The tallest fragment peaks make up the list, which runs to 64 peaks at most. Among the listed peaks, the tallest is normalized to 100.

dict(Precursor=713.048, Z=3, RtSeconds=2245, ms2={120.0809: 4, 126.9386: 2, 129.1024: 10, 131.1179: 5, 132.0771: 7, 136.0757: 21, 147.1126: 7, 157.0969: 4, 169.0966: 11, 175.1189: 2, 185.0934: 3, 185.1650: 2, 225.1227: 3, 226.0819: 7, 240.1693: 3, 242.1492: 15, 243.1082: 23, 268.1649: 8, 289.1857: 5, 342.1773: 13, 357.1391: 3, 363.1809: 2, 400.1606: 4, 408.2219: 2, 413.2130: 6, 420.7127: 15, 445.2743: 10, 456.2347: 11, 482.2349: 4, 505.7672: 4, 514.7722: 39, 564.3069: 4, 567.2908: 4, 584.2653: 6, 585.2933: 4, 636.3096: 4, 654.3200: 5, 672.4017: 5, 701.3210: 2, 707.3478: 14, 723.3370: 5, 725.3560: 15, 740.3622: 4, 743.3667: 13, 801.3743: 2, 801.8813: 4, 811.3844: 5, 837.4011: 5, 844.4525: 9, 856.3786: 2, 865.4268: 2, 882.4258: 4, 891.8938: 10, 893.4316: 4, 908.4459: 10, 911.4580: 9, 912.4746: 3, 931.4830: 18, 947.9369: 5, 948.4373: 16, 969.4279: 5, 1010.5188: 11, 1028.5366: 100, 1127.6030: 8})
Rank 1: NQVATASAPAVVPSGDNIGVAAK, 99%
PTMs: none
Cleavages seen: 14 of 22
Observed mass: 2136.122 Da
Order not fixed by the main ion series: N1-Q2, T5-A6, S7-A8, P9-A10, G15-D16, N17-I18, G19-V20
Marked peaks: 1028.5366 [y11]; 514.7722 [y11++]; 243.1082 [b2]; 931.4830 [y10]; 242.1492 [VAA internal]; 725.3560 [b8-H2O]; 342.1773 [b3]; 743.3667 [b8]; 1010.5188 [b11]; 169.0966 [AP internal]; 129.1024 [y1-H2O]; 445.2743 [y5]; 911.4580 [b10]; 844.4525 [y9]; 268.1649 [PAV internal]; 1127.6030 [y12]; 147.1126 [y1]; 226.0819 [b2-NH3]; 584.2653 [PSGDNI internal]; 413.2130 [b4]; 672.4017 [y7]; 289.1857 [y3]; 654.3200 [b7-H2O]; 157.0969 [GV internal]; 505.7672 [y11-H2O++]; 585.2933 [b6]; 567.2908 [b6-H2O]; 564.3069 [y12++]; 357.1391 [PSGD internal]; 185.0934 [PS internal]

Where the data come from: For digestion, trypsin was used. Fragmented using HCD.